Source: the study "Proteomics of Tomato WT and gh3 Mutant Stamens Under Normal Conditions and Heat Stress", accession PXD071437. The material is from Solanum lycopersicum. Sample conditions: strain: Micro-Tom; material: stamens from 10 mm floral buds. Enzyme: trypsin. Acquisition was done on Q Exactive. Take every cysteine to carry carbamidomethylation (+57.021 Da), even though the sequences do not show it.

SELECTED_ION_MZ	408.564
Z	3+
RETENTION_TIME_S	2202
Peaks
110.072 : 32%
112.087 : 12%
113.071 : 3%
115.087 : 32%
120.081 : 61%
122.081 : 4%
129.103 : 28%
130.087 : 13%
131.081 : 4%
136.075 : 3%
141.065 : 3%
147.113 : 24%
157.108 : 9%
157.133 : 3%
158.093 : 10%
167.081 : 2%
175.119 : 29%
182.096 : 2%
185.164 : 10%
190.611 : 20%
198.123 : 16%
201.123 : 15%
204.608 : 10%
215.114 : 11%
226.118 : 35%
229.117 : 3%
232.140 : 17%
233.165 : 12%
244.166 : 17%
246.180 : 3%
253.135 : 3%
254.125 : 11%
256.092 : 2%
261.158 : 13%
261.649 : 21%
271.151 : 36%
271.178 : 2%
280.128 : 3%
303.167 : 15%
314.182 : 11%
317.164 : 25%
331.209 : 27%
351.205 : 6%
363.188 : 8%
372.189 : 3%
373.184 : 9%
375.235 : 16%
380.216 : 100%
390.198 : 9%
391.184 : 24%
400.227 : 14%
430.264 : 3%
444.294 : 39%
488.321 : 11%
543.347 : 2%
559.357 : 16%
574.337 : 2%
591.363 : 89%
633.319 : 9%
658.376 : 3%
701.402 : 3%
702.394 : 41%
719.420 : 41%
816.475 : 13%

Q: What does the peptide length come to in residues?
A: It contains 10 residues.

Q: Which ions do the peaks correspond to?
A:
- y1 +R, 175.119
- y2 +G, 232.140
- y3 +V, 331.209
- y4 +L, 444.294
- y5 +F, 591.363
- y6 +Q, 719.420
- y7 +P, 816.475
- b2 +RN, 271.151
- b3(2+) +H, 204.608
- b4(2+) +P, 253.135
- b5 +Q, 633.319
- b5(2+), 317.164
- y1-18, 157.108
- y1-17, 158.093
- y2-17, 215.114
- y3-17, 314.182
- y5-17, 574.337
- y6-17, 702.394
- y7-17(2+), 400.227
- b2-17, 254.125
- b3-18, 390.198
- b3-17, 391.184
- a3, 380.216
- internal-PQ-28, 198.123
- internal-PQ, 226.118
- internal-FL-28, 233.165
- internal-FL, 261.158
- internal-PQF, 373.184
- H immonium, 110.072
- R-17 immonium, 112.087
- F immonium, 120.081

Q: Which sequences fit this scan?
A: RNHPQFLVGR, probability 99%